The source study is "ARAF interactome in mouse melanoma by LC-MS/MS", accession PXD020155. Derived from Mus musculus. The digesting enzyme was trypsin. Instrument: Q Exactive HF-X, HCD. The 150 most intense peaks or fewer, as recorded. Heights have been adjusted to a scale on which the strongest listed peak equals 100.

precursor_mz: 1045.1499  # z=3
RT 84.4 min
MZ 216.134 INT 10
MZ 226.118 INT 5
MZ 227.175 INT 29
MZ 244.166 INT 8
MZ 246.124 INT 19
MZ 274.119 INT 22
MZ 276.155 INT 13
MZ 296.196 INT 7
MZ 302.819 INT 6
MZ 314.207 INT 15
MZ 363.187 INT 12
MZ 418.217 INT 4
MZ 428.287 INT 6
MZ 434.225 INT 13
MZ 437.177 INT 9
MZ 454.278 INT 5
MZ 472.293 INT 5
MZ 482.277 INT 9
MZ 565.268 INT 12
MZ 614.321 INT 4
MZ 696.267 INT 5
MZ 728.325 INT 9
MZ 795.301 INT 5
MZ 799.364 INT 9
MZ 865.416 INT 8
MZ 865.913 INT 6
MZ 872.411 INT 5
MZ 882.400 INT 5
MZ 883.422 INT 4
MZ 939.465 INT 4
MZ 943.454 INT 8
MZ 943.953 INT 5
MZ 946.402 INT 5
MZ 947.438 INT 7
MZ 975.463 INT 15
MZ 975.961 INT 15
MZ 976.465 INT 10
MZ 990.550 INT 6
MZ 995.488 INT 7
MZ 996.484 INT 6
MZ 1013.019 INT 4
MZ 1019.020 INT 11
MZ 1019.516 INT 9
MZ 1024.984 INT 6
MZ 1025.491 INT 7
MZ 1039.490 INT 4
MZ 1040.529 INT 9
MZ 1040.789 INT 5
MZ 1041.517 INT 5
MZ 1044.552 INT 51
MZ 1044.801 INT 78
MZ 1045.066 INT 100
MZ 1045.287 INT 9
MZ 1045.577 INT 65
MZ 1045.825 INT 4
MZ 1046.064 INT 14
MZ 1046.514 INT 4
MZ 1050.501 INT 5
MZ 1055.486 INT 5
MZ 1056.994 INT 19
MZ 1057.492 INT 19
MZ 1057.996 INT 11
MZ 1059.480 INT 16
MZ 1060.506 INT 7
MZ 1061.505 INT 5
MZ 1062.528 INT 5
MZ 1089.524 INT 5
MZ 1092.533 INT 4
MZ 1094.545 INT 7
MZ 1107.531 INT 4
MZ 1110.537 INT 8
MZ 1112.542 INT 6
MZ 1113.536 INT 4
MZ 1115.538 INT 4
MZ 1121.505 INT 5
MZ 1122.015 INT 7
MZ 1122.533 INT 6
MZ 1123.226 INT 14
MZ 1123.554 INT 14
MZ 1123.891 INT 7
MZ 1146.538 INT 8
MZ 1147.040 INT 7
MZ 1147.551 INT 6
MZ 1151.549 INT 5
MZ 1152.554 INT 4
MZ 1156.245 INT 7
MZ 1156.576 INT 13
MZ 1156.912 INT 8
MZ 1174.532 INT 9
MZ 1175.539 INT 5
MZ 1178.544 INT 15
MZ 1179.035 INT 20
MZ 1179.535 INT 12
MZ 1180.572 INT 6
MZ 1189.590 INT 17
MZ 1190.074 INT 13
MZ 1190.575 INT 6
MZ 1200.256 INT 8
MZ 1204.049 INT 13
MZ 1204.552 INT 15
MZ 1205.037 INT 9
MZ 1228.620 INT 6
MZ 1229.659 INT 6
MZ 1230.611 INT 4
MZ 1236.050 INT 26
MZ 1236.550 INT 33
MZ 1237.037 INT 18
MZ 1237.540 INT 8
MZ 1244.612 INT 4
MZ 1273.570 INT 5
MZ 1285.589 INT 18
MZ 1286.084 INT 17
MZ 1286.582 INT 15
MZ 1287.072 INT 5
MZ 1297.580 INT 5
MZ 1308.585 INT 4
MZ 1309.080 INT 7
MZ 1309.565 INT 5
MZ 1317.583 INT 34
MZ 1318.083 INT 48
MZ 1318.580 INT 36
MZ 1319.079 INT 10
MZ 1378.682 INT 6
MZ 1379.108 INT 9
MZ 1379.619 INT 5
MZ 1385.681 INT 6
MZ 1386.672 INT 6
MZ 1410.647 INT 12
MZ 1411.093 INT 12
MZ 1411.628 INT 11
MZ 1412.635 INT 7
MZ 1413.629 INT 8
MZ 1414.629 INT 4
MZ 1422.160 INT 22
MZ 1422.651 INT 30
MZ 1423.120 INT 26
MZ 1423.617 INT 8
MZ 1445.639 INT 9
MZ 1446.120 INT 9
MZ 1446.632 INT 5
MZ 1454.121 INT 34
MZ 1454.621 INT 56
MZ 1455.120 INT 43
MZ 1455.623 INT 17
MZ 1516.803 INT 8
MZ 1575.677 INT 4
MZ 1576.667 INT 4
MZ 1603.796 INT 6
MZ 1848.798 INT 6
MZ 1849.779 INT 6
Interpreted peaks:
276.155: y2+ +KE
363.187: y3+ +S
434.225: y4+ +A
565.268: y5+ +M
728.325: y6+ +Y
799.364: y7+ +A
946.402: y8+ +M[Oxidation]
1059.480: y9+ +L
1174.532: y10+ +D
1273.570: y11+ +V
865.416: y15++
975.463: y17++ +GY
1056.994: y18++ +Y
1121.505: y19++ +E
1178.544: y20++ +N
1236.050: y21++ +D
1317.583: y22++ +Y
1454.121: y24++ +SW
227.175: b2+ +LI
314.207: b3+ +S
882.400: y8-CH4SO+
995.488: y9-CH4SO+
943.454: y17-CH4SO++
1146.538: y20-CH4SO++
1204.049: y21-CH4SO++
1308.585: y22-H2O++
1445.639: y24-NH3++
296.196: b3-H2O+
482.277: b4-H2O+
1039.490: prec-NH3+++
865.913: y15++ M+1
943.953: y17-CH4SO++ M+1
975.961: y17++ M+1
976.465: y17++ M+2
996.484: y9-CH4SO+ M+1
1057.492: y18++ M+1
1057.996: y18++ M+2
1122.015: y19++ M+1
1147.040: y20-CH4SO++ M+1
1147.551: y20-CH4SO++ M+2
1175.539: y10+ M+1
1204.552: y21-CH4SO++ M+1
1236.550: y21++ M+1
1309.080: y22-H2O++ M+1
1318.083: y22++ M+1
1318.580: y22++ M+2
1319.079: y22++ M+3
1454.621: y24++ M+1
1455.120: y24++ M+2
1455.623: y24++ M+3
Peptide call: LISWYDNEYGYSNRVVDLM[Oxidation]AYMASKE
Assignment confidence: 99%
Elemental formula: C140H205N33O45S2
Bond coverage: 19 of 25
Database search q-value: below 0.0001
Precursor neutral mass: 3132.428 Da
Order not shown by the fragments: G10-Y11, S12-V15, K25-E26